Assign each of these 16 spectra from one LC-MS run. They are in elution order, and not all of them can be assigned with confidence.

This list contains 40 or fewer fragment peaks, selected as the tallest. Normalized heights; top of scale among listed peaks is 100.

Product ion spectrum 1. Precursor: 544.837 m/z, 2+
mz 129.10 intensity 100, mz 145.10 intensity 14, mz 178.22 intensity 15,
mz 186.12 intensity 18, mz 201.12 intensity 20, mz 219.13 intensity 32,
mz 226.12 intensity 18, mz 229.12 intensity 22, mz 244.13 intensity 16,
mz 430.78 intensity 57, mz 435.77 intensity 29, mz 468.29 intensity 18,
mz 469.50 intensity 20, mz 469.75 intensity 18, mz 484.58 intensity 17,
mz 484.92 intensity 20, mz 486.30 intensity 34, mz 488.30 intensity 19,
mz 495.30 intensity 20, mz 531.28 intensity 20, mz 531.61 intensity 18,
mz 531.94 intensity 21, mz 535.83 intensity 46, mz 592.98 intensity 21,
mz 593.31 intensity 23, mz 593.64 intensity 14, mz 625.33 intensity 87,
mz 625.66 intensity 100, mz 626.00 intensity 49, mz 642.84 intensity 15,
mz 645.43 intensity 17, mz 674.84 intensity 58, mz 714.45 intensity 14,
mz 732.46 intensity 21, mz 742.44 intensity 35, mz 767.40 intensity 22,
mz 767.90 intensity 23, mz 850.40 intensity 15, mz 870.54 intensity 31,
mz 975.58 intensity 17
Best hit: IDKSKAVKTV
Confidence: 0.99
Other candidates: -
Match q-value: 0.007
Protein: Hydroxymethylglutaryl-CoA synthase, mitochondrial (HMGCS2, P54868)
Position in protein: 135-144
Stretches of unproven order: K5-V7
Assignments: a2 201.12 | y2 219.13 | b2 229.12 | y8++ 430.78 | b8++ 435.77 | b9++ 486.30 | y9++ 488.30 | precursor-H2O++ 535.83 | y6 645.43 | y7-H2O 714.45 | y7 732.46 | b7 742.44 | b8 870.54 | y9 975.58

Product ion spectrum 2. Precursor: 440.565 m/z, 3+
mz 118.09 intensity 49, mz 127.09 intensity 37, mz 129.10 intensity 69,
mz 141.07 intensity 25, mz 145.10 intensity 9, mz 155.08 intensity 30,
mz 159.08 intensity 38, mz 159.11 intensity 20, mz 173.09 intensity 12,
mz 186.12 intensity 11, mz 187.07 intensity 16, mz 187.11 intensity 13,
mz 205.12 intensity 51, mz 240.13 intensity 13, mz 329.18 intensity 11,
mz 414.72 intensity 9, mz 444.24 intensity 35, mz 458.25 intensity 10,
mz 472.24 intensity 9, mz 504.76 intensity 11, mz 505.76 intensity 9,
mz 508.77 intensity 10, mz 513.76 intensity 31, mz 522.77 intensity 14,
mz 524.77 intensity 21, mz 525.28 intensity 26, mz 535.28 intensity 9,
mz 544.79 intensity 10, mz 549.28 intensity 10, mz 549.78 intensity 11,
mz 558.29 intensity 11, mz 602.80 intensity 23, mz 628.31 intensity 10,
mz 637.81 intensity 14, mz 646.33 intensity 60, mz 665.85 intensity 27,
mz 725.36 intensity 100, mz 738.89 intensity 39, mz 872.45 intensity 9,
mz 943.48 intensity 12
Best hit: KEAKEQTGATASV
Confidence: 0.98
Other candidates: -
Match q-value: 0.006
Protein: Succinate--CoA ligase [ADP/GDP-forming] subunit alpha, mitochondrial (SUCLG1, P53597)
Position in protein: 105-117
Stretches of unproven order: K1-A3, K4-G8
Assignments: y1 118.09 | y2-H2O 187.11 | y2 205.12 | b2-H2O 240.13 | b3 329.18 | b9++ 472.24 | b10-H2O++ 513.76 | b10++ 522.77 | b11-H2O++ 549.28 | b11-NH3++ 549.78 | b11++ 558.29 | b8 872.45 | b9 943.48

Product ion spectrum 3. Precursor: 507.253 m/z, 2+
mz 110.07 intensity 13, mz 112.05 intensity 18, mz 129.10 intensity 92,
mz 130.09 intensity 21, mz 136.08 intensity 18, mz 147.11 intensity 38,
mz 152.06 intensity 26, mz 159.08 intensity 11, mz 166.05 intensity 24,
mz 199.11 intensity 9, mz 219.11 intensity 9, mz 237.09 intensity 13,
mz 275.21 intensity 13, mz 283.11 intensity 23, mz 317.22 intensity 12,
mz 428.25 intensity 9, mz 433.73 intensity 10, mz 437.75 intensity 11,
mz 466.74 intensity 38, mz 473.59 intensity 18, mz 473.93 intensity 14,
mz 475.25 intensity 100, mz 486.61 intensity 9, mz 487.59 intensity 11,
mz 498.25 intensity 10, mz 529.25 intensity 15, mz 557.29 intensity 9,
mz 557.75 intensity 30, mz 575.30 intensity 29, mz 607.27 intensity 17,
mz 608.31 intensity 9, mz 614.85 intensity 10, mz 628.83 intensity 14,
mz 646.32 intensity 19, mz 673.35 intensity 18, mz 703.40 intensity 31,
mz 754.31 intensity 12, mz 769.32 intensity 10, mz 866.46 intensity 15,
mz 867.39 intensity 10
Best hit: M(+15.99)YKEEGLK
Confidence: 0.99
Other candidates: -
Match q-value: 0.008
Protein: Solute carrier family 25 member 3 (SLC25A3, Q00325)
Position in protein: 207-214
Stretches of unproven order: none
Assignments: y1-H2O 129.10 | y1-NH3 130.09 | imm. Y 136.08 | y1 147.11 | a2 283.11 | y3 317.22 | y4-H2O 428.25 | y7++ 433.73 | precursor-CH4SO++ 475.25 | precursor-H2O++ 498.25 | y5-H2O 557.29 | y5 575.30 | y6 703.40 | b6 754.31 | y7 866.46 | b7 867.39

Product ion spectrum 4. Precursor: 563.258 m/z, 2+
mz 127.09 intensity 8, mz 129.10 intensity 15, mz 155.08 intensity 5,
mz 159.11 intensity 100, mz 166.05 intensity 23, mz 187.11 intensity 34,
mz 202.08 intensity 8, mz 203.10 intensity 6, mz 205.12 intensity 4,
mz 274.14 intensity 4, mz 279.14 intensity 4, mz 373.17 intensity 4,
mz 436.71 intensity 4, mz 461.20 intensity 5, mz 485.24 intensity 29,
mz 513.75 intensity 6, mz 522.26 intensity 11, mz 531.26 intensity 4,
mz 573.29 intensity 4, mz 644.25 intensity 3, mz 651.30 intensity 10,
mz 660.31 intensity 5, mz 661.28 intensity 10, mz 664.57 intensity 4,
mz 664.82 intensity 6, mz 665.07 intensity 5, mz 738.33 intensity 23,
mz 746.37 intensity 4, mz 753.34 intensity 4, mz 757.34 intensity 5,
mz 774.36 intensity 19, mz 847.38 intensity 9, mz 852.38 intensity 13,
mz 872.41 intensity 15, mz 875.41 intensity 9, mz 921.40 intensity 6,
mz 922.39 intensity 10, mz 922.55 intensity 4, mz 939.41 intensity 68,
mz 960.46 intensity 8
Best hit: SVSNSEKDIM(+15.99)
Confidence: 0.99
Other candidates: -
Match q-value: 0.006
Protein: Cathepsin B (CTSB, P07858)
Position in protein: 231-240
Stretches of unproven order: S1-V2, K7-D8
Assignments: a2 159.11 | y1 166.05 | b2 187.11 | internal SN 202.08 | b3 274.14 | y2 279.14 | internal EKD 373.17 | y8-H2O++ 461.20 | y4 522.26 | precursor-CH4SO++ 531.26 | y5 651.30 | y6 738.33 | b8 847.38 | y7 852.38 | y8-CH4SO 875.41 | y8-H2O 921.40 | y8-NH3 922.39 | y8 939.41 | b9 960.46

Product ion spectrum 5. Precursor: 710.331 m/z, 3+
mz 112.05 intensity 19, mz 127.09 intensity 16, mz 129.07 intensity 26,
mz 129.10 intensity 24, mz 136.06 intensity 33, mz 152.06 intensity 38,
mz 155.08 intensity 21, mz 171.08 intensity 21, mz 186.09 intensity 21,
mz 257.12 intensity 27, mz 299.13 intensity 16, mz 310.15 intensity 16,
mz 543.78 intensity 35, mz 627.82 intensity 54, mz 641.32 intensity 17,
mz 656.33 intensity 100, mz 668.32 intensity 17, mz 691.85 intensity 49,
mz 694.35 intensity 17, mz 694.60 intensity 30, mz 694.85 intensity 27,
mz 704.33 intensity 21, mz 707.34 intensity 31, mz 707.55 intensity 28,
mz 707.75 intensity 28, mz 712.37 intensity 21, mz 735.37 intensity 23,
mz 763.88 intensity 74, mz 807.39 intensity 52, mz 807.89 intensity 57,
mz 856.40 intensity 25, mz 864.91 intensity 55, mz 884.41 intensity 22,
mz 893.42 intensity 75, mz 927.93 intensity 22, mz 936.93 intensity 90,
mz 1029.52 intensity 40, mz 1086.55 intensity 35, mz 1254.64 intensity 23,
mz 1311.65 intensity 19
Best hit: unidentified

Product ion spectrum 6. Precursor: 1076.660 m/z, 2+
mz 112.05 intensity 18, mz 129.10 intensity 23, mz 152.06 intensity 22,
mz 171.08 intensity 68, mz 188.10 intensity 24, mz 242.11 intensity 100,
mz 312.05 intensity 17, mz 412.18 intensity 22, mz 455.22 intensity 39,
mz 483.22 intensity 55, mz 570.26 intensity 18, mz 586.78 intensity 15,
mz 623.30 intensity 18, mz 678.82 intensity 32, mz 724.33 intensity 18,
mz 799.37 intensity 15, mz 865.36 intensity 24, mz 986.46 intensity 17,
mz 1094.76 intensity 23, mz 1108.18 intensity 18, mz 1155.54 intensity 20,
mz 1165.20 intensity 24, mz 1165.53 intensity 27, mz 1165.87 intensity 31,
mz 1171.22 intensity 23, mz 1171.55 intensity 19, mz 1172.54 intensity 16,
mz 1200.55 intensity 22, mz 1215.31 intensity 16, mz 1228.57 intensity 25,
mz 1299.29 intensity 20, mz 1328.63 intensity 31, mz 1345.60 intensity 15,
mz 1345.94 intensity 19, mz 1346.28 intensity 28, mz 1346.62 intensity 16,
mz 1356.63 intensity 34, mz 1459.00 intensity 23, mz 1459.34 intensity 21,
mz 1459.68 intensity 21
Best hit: not identified

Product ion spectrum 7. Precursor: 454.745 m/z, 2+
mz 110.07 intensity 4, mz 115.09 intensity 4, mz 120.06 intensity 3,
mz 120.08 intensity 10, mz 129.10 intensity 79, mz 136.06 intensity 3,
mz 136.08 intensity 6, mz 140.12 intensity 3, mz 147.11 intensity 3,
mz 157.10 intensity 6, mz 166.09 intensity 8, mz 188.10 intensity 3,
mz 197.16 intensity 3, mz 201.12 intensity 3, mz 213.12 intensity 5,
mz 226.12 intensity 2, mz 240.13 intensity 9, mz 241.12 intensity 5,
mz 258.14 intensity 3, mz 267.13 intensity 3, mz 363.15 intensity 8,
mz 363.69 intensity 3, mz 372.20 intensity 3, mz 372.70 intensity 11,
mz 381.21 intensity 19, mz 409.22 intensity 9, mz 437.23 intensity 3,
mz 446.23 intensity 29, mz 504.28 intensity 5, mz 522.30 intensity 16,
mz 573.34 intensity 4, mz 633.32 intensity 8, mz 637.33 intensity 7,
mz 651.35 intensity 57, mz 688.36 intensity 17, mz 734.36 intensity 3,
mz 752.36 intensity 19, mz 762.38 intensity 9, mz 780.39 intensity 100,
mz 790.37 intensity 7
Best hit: KEEISRF
Confidence: 0.90
Other candidates: -
Stretches of unproven order: S5-R6
Assignments: imm. F 120.08 | y1 166.09 | internal IS 201.12 | b2-H2O 240.13 | b2-NH3 241.12 | b2 258.14 | b6-NH3++ 363.69 | b6++ 372.20 | y3 409.22 | precursor-NH3++ 446.23 | y4 522.30 | y5 651.35 | y6-H2O 762.38 | y6 780.39

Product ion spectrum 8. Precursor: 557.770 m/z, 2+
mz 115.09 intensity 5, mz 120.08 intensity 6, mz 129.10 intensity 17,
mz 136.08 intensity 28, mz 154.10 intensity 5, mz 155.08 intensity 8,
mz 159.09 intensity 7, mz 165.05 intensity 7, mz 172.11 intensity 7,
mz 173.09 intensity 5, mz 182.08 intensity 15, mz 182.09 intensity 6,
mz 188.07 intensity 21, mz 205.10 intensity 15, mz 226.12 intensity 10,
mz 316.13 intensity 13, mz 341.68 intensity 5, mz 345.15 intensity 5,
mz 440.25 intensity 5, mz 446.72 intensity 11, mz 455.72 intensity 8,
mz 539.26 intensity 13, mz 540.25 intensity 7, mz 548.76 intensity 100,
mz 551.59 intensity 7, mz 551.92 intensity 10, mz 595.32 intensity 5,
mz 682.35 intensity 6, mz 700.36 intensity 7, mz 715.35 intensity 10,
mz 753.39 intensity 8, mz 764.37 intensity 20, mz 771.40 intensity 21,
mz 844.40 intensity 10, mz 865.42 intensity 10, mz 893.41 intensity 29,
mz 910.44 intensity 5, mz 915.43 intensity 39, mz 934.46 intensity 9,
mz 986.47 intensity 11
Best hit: QAAERPQEW
Confidence: 0.95
Other candidates: -
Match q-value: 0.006
Protein: NF-kappa-B inhibitor alpha (NFKBIA, P25963)
Position in protein: 3-11
Stretches of unproven order: R5-E8
Assignments: imm. W 159.09 | a2 172.11 | b2-H2O 182.09 | y1 205.10 | internal PQ 226.12 | y2-H2O 316.13 | b8-H2O++ 446.72 | b8++ 455.72 | b5-NH3 539.26 | precursor-H2O++ 548.76 | y5 715.35 | b7-NH3 764.37 | y6 844.40 | b8-NH3 893.41 | b8 910.44 | y7 915.43 | y8 986.47

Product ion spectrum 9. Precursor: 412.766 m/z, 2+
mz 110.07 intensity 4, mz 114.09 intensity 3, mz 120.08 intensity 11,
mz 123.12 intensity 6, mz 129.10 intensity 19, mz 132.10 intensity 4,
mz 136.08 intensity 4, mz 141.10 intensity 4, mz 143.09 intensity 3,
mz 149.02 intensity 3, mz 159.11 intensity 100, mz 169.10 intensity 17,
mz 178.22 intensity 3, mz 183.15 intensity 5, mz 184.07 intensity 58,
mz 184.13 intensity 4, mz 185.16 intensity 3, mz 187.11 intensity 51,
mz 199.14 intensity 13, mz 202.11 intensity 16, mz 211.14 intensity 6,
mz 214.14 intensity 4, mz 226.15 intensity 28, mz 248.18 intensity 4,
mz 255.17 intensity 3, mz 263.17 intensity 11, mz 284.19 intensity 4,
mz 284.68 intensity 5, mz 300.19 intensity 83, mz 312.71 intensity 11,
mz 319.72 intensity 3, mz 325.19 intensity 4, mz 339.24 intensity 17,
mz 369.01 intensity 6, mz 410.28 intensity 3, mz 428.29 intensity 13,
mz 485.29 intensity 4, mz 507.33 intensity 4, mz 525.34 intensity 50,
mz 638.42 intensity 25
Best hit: SVLPKPAL
Confidence: 0.75
Other candidates: none of these - 0.25
Assignments: y1-H2O 114.09 | y1 132.10 | a2 159.11 | b2-H2O 169.10 | internal LP-CO 183.15 | b2 187.11 | internal LP 211.14 | internal PK 226.15 | b5++ 263.17 | b3 300.19 | y6++ 319.72 | internal LPK 339.24 | y4-H2O 410.28 | y4 428.29 | b5-H2O 507.33 | b5 525.34 | y6 638.42

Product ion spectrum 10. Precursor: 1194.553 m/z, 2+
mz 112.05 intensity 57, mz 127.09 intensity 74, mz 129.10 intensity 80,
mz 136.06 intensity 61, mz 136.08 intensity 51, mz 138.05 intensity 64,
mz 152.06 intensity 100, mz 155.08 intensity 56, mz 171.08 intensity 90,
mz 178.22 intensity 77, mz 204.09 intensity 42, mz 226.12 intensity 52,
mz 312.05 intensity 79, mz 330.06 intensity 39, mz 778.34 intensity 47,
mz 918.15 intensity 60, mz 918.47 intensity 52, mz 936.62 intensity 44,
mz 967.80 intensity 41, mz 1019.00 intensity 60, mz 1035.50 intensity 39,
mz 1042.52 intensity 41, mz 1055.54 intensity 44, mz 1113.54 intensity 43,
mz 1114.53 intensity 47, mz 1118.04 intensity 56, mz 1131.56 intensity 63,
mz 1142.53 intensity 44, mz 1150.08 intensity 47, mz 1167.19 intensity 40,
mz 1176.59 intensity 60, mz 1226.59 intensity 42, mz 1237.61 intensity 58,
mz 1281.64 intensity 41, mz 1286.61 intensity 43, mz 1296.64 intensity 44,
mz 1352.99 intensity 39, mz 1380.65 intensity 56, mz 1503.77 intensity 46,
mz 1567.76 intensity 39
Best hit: unidentified

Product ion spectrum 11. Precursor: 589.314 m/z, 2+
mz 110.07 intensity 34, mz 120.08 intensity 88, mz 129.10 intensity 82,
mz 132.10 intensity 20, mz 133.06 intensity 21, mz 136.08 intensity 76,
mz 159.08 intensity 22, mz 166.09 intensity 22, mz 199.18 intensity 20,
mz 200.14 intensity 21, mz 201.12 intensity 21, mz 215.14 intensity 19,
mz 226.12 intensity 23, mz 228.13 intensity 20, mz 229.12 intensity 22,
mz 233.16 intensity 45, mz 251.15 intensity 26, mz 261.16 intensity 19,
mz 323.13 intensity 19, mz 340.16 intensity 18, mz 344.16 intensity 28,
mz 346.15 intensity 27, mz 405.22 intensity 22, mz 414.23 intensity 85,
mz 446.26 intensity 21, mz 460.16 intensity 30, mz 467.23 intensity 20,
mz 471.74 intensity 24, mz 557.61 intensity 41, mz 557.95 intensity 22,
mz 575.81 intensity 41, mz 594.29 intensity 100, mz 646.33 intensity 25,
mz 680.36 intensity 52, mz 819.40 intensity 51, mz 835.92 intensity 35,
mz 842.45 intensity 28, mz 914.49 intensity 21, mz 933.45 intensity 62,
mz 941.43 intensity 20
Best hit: unidentified

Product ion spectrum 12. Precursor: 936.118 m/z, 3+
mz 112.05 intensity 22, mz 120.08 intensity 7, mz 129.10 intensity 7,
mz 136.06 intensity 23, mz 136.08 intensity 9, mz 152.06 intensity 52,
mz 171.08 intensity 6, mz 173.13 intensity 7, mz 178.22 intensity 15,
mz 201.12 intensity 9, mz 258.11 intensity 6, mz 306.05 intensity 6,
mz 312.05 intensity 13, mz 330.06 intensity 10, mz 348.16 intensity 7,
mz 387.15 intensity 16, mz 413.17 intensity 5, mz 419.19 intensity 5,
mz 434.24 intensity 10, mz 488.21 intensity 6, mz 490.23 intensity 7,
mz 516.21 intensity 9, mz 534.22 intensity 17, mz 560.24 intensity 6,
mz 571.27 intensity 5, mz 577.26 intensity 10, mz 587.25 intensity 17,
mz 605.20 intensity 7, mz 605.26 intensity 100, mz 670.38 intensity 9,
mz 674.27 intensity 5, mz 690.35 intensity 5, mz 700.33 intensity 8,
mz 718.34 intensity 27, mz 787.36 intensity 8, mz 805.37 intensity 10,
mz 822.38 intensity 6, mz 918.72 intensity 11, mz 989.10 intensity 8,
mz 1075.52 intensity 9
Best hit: none found

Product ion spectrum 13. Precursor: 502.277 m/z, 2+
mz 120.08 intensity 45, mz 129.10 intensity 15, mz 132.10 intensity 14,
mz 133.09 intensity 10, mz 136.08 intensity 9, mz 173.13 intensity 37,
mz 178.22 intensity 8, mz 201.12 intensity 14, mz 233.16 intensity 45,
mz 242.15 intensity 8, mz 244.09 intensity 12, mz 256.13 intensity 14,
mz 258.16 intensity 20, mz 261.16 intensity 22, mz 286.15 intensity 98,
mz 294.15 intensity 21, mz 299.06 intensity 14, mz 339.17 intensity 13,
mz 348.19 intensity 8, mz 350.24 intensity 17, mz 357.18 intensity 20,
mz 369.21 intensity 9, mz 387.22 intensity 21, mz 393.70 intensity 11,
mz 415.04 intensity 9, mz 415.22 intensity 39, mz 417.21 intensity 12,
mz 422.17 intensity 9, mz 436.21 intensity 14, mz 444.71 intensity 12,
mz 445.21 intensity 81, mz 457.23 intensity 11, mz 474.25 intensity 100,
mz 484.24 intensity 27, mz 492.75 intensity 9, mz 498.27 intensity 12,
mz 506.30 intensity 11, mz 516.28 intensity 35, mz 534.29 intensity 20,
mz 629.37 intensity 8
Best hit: unassigned

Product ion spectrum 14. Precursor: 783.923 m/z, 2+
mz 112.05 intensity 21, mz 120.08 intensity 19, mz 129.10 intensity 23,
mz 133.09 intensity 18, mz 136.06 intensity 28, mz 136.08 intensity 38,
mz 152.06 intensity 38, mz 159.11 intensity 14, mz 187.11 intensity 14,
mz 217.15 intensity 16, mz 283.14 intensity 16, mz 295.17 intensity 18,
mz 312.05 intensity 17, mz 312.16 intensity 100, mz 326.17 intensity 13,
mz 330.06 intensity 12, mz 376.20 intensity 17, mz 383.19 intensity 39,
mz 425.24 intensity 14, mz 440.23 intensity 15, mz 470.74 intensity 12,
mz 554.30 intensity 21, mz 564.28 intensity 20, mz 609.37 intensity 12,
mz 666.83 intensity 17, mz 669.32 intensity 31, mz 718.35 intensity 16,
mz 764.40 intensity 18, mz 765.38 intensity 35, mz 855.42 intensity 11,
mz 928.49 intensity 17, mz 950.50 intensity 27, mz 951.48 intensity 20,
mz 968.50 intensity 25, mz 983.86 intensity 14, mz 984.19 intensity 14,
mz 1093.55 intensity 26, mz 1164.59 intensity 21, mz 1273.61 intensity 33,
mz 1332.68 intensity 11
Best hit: SVPANTGLDLPVDAVV
Confidence: 0.90
Other candidates: -
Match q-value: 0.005
Protein: 4-hydroxy-2-oxoglutarate aldolase, mitochondrial (HOGA1, Q86XE5)
Position in protein: 169-184
Stretches of unproven order: S1-V2, P3-D9, P11-A14
Assignments: a2 159.11 | b2 187.11 | y2 217.15 | b9 855.42 | b10-H2O 950.50 | b10-NH3 951.48 | b10 968.50 | b14-H2O 1332.68

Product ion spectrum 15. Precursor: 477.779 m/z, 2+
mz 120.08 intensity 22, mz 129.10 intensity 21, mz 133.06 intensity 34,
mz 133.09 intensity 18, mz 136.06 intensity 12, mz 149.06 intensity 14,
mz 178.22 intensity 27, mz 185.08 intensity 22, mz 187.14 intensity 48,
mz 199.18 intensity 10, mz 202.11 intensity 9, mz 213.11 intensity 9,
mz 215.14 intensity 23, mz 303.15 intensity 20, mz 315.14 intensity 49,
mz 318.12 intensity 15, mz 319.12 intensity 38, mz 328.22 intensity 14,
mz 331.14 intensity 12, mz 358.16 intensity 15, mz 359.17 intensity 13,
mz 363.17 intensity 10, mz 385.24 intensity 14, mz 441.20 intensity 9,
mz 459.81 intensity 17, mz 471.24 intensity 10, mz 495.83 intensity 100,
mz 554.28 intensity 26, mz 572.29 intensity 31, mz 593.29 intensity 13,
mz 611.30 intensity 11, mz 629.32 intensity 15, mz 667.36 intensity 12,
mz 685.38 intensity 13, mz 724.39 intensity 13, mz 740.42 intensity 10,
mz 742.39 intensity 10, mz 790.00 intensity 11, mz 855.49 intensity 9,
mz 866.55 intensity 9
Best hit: VISETPLPV
Confidence: 0.35
Other candidates: none of these - 0.65
Assignments: y2 215.14 | y3 328.22 | y7-H2O 724.39 | b7 740.42 | y7 742.39 | y8 855.49

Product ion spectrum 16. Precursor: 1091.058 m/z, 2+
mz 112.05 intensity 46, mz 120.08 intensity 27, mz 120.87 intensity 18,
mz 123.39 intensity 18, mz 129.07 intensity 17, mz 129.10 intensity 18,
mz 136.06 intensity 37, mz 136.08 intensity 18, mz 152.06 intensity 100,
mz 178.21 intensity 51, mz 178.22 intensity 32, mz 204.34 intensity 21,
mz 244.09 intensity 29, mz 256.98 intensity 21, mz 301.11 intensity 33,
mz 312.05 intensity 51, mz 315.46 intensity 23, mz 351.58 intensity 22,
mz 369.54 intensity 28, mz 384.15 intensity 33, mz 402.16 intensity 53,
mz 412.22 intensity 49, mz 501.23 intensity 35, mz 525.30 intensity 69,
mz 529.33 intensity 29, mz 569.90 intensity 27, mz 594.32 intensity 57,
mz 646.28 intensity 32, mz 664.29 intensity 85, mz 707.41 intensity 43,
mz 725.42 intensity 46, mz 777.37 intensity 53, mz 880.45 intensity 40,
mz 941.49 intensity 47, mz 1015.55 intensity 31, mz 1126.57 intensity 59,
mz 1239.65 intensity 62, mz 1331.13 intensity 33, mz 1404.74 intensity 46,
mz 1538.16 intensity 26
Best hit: AGDVSAYIPTNVISITDGQIF
Confidence: 0.90
Other candidates: -
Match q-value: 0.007
Protein: ATP synthase F(1) complex subunit alpha, mitochondrial (ATP5F1A, P25705)
Position in protein: 374-394
Stretches of unproven order: A1-G2, V4-A6, P9-I13, S14-F21
Assignments: imm. F 120.08 | b2 129.07 | imm. Y 136.08 | b3 244.09 | internal DGQ 301.11 | internal TDGQ 402.16 | internal PTNV 412.22 | b6 501.23 | internal PTNVI 525.30 | b7-H2O 646.28 | b7 664.29 | b8 777.37 | y8 880.45 | y13 1404.74

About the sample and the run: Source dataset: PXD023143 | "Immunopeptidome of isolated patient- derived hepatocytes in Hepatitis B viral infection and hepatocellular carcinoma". The sample originates from Homo sapiens. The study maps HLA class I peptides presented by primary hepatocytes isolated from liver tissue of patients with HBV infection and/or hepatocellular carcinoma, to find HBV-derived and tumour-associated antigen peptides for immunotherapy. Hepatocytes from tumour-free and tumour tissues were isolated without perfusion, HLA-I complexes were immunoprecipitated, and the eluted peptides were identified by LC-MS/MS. Recorded for this sample: extract: HLA-I bound peptides (immunoprecipitation). Sample preparation did not include digestion with a protease. For these measurements the instrument was Orbitrap Fusion Lumos and fragmentation was done by HCD.